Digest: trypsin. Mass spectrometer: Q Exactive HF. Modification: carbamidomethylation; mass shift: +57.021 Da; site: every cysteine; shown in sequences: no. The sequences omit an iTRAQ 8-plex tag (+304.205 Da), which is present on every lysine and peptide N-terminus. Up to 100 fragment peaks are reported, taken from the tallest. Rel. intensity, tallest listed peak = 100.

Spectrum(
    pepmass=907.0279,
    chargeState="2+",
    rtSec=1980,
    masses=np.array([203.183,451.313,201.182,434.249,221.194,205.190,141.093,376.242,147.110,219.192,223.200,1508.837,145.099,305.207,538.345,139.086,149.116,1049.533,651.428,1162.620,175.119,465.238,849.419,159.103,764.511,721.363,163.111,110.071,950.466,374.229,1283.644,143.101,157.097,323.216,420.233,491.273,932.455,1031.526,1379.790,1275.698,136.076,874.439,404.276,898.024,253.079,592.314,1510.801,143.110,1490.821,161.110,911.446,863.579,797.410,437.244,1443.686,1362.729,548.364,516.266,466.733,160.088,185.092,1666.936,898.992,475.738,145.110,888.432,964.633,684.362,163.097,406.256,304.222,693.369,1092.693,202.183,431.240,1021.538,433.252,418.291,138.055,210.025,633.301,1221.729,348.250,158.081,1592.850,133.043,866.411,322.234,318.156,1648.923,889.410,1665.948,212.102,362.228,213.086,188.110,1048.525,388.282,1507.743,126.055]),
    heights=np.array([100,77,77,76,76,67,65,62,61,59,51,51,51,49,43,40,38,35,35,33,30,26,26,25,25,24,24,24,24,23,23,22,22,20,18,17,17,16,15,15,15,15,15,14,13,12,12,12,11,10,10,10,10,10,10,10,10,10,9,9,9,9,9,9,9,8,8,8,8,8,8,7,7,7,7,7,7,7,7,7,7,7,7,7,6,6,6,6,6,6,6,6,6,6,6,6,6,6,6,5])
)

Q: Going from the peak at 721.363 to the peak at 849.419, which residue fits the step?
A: Gap 128.056: glutamine (Q), residue mass 128.059.

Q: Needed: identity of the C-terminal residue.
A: Lysine, i.e. K.

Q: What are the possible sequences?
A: EGTEQTVILSK
Reliability: 0.99

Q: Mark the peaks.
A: a1 (406.256), b1 (434.249), y1 (451.313), b2 (491.273), y2 (538.345), b3 (592.314), y3 (651.428), a4 (693.369), b4 (721.363), y4 (764.511), b5 (849.419), y5 (863.579), parent-H2O^2+ (898.024), b6-H2O (932.455), b6 (950.466), y6 (964.633), a7 (1021.538), b7-H2O (1031.526), b7 (1049.533), y7 (1092.693), b8 (1162.620), y8 (1221.729), b9 (1275.698), b10 (1362.729), y10 (1379.790)

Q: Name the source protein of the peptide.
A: Trypsin (C7M84_012957, A0A3R7M720), residues 101 to 111; the same sequence is also encoded elsewhere (other genes: 6).

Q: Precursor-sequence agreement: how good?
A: theoretical_mz=907.0300; error=-2.3 ppm.

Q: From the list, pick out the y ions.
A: y1, y2, y3, y4, y5, y6, y7, y8 and y10.